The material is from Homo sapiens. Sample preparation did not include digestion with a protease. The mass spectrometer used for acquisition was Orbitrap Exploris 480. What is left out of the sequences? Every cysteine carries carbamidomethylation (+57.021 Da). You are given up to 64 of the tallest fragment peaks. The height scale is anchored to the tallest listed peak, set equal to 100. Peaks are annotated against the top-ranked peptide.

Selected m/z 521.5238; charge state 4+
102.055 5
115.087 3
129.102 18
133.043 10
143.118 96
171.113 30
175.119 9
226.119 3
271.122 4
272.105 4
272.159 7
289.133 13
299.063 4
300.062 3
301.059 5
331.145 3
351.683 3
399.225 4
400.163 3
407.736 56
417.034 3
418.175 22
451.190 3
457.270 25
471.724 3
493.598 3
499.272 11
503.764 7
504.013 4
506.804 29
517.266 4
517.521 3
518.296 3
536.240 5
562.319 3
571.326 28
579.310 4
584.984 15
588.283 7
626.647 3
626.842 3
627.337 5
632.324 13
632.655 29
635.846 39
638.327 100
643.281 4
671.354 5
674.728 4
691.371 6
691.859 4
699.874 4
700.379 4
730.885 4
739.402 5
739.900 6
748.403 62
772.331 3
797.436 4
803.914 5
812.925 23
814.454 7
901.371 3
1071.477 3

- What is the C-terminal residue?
  That is arginine (R).

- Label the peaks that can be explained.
  175.119  y1
407.736  y8++
272.159  y8+++
457.270  y9++
506.804  y10++
571.326  y11++
635.846  y12++
699.874  y13++
748.403  y14++
499.272  y14+++
812.925  y15++
584.984  y16+++
638.327  y17+++
671.354  y18+++
503.764  y18++++
171.113  b2
331.145  b3
588.283  b5
471.724  b8++
1071.477  b9
536.240  b9++
700.379  y7-NH3
797.436  y8-NH3
399.225  y8-NH3++
562.319  y11-H2O++
626.842  y12-H2O++
627.337  y12-NH3++
739.402  y14-H2O++
803.914  y15-H2O++
143.118  a2
517.266  p-NH3++++
226.119  internal PQ
289.133  internal CK
400.163  internal CKE-H2O
418.175  internal CKE
102.055  imm(E)
133.043  imm(C(cam))
504.013  y18++++ isotope
517.521  p-NH3++++ isotope
739.900  y14-H2O++ isotope

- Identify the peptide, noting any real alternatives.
  AVCKEPQEEVVPGGGRSKR 99%